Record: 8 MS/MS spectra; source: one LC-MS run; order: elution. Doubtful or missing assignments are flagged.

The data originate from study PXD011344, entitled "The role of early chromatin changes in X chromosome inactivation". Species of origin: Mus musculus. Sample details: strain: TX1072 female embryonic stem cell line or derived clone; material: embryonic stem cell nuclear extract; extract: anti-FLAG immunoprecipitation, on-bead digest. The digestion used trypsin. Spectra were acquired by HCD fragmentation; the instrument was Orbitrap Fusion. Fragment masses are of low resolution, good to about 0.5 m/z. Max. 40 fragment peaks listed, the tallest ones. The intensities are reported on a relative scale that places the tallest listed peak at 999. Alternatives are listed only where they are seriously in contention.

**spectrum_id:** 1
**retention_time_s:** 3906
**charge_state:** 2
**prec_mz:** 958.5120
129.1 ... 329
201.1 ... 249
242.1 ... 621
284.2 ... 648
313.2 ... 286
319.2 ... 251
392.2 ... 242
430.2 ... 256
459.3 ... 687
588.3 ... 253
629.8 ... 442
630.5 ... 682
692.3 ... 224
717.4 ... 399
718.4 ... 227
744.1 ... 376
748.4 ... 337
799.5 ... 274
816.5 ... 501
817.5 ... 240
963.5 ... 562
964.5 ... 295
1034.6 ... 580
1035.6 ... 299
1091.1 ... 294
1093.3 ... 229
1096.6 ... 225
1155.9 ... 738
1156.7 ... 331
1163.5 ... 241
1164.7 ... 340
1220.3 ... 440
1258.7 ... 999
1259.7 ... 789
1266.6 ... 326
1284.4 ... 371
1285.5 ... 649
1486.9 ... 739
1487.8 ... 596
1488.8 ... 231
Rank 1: STLQPMPNGATVTLLGTSK
Assignment confidence: 60%
Labelled peaks: 392.2 [y4]; 1258.7 [y13]; 629.8 [y13(2+)]; 1486.9 [y15]; 744.1 [y15(2+)]; 430.2 [b4]; 129.1 [y1-H2O]; 284.2 [b3-H2O]; 1259.7 [y13 M+1]; 1487.8 [y15 M+1]

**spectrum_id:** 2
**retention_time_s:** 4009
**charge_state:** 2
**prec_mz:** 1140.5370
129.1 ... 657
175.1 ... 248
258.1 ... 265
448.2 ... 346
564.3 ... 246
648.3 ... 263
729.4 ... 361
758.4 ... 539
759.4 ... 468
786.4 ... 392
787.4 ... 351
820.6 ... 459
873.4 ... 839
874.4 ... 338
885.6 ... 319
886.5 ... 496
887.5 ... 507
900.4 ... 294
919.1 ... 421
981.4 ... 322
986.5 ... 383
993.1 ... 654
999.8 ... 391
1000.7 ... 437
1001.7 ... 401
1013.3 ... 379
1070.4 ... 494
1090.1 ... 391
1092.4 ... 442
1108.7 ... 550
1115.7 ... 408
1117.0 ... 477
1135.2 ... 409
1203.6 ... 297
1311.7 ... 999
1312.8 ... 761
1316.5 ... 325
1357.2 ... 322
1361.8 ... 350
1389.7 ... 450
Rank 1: MTSQEAACFPDIISGPQQTQK
Assignment confidence: 90%
Labelled peaks: 729.4 [y6]; 786.4 [y7]; 873.4 [y8]; 986.5 [y9]; 1311.7 [y12]; 981.4 [y18(2+)]; 448.2 [b4]; 648.3 [b6]; 129.1 [y1-H2O]; 258.1 [y2-NH3]; 874.4 [y8 M+1]; 1312.8 [y12 M+1]

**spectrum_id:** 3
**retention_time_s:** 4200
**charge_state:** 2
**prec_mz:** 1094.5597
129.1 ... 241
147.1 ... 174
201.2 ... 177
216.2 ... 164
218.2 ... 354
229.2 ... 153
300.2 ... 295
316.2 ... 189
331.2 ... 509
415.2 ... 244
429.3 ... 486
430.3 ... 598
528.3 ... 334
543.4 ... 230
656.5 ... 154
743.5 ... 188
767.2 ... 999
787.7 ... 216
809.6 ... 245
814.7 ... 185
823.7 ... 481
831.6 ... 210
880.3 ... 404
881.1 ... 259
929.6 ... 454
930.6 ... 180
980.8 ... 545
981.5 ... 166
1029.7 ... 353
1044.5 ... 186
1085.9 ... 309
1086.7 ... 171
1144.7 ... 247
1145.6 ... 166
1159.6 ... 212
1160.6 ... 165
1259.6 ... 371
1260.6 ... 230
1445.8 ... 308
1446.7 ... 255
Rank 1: LDAEVSKWDDSGNDIIVLAK
Assignment confidence: 99%
Labelled peaks: 147.1 [y1]; 218.2 [y2]; 331.2 [y3]; 430.3 [y4]; 543.4 [y5]; 656.5 [y6]; 1029.7 [y10]; 1144.7 [y11]; 1259.6 [y12]; 1445.8 [y13]; 787.7 [y14(2+)]; 980.8 [y18(2+)]; 229.2 [b2]; 300.2 [b3]; 429.3 [b4]; 528.3 [b5]; 743.5 [b7]; 929.6 [b8]; 1044.5 [b9]; 1159.6 [b10]; 767.2 [b14(2+)]; 823.7 [b15(2+)]; 129.1 [y1-H2O]; 201.2 [a2 or y2-NH3]; 880.3 [b16(2+) or y16(2+)]; 1085.9 [prec-H2O(2+)]; 930.6 [b8 M+1]; 1145.6 [y11 M+1]; 1160.6 [b10 M+1]; 1260.6 [y12 M+1]; 1446.7 [y13 M+1]

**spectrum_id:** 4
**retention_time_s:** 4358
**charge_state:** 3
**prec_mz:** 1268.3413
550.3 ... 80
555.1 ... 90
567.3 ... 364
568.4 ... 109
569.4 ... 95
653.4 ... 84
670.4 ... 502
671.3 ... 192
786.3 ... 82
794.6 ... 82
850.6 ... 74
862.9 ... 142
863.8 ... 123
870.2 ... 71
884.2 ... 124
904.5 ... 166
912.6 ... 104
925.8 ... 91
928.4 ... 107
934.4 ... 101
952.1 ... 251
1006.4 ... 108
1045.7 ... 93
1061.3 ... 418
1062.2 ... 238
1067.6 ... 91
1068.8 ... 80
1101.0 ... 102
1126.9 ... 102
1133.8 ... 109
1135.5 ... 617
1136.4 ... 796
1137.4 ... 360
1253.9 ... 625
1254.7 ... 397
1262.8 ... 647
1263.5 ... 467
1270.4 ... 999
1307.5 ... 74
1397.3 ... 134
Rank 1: RRLEDQAAAPSSGGLGSLTPSAAGSTSSLAGVGLLPPTPR
Assignment confidence: 90%
Labelled peaks: 567.3 [y5]; 850.6 [y8]; 1006.4 [y10]; 670.4 [b5]; 884.2 [b18(2+)]; 934.4 [b19(2+)]; 1263.5 [b27(2+)]; 1307.5 [b28(2+)]; 550.3 [y5-NH3]; 653.4 [b5-NH3]; 568.4 [y5 M+1]; 671.3 [b5 M+1]

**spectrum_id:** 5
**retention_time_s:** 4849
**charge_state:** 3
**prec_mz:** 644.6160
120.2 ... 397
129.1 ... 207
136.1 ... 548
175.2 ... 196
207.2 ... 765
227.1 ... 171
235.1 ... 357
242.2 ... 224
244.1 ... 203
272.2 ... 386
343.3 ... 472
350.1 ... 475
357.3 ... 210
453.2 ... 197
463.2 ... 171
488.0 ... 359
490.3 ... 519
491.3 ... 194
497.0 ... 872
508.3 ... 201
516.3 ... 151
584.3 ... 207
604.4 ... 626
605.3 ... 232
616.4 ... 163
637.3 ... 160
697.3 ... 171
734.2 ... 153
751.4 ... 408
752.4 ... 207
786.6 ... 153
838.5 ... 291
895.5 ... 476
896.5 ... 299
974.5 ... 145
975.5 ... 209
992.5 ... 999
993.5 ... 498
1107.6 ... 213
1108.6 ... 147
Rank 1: AYDCMLQDPGSFNFAPR
Assignment confidence: 99%
Labelled peaks: 175.2 [y1]; 272.2 [y2]; 343.3 [y3]; 490.3 [y4]; 604.4 [y5]; 751.4 [y6]; 838.5 [y7]; 895.5 [y8]; 992.5 [y9]; 497.0 [y9(2+)]; 1107.6 [y10]; 235.1 [b2]; 350.1 [b3]; 453.2 [b4]; 227.1 [b4(2+)]; 584.3 [b5]; 697.3 [b6]; 974.5 [y9-H2O]; 975.5 [y9-NH3]; 786.6 [b14-H2O(2+)]; 207.2 [a2]; 120.2 [imm(F)]; 136.1 [imm(Y)]; 491.3 [y4 M+1]; 605.3 [y5 M+1]; 752.4 [y6 M+1]; 896.5 [y8 M+1]; 993.5 [y9 M+1]; 1108.6 [y10 M+1]

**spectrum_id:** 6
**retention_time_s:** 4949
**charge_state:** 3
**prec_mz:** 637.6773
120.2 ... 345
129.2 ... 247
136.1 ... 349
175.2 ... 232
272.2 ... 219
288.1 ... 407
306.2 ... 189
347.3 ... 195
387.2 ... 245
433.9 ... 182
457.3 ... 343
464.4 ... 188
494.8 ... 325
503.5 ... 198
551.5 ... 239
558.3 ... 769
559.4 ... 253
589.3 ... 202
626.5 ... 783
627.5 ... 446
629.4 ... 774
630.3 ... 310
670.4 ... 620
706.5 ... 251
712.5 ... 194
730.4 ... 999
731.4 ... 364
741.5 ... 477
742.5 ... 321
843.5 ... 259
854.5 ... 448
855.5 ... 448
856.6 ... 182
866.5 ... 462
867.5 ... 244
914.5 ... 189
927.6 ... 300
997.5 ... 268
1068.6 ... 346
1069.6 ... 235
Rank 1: (pyro)-QKFPSVPVMALTATANPR
Assignment confidence: 99%
Labelled peaks: 175.2 [y1]; 272.2 [y2]; 457.3 [y4]; 558.3 [y5]; 629.4 [y6]; 730.4 [y7]; 843.5 [y8]; 914.5 [y9]; 387.2 [b3]; 670.4 [b6]; 866.5 [b8]; 433.9 [b8(2+)]; 997.5 [b9]; 1068.6 [b10]; 712.5 [y7-H2O]; 120.2 [imm(F)]; 559.4 [y5 M+1]; 630.3 [y6 M+1]; 731.4 [y7 M+1]; 867.5 [b8 M+1]; 1069.6 [b10 M+1]

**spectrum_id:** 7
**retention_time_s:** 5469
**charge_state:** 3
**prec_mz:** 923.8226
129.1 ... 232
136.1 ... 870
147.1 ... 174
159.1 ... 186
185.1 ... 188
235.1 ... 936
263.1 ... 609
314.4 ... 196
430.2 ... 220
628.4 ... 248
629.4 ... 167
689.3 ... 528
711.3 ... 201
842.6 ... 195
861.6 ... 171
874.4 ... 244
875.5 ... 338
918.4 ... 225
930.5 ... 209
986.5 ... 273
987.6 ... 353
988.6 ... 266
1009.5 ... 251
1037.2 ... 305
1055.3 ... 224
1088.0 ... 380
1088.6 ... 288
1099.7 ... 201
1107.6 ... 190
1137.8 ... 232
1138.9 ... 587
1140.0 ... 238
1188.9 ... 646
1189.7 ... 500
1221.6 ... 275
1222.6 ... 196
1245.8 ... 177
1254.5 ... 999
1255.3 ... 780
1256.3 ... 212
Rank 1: YVMTTTTLERTEGLSVLNQAMAVIK
Assignment confidence: 99%
Labelled peaks: 147.1 [y1]; 430.2 [y4]; 874.4 [y8]; 987.6 [y9]; 986.5 [y18(2+)]; 1037.2 [y19(2+)]; 1088.0 [y20(2+)]; 1188.9 [y22(2+)]; 1254.5 [y23(2+)]; 263.1 [b2]; 842.6 [b15(2+)]; 129.1 [y1-H2O]; 235.1 [a2]; 136.1 [imm(Y)]; 988.6 [y9 M+1]

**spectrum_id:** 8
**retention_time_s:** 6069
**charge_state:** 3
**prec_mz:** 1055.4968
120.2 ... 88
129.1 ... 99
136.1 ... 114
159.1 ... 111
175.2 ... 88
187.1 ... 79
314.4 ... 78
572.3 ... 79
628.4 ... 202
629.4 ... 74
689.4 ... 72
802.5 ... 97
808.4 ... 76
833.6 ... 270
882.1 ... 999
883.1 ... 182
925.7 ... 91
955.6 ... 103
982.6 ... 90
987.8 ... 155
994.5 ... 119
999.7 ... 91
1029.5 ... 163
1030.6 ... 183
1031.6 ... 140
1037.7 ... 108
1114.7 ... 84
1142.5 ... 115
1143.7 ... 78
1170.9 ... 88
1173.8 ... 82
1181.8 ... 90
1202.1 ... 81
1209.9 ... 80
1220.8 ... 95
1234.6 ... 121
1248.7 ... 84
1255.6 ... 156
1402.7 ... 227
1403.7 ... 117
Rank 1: RTPADDEEDILFPPPTLTDEDFSPFGSR
Assignment confidence: 90%
Labelled peaks: 175.2 [y1]; 833.6 [y15(2+)]; 882.1 [y16(2+)]; 955.6 [y17(2+)]; 1029.5 [b9]; 1142.5 [b10]; 1255.6 [b11]; 1402.7 [b12]; 1181.8 [y21-H2O(2+)]; 129.1 [a1]; 628.4 [b11(2+) or a6]; 120.2 [imm(F)]; 1143.7 [b10 M+1]; 1403.7 [b12 M+1]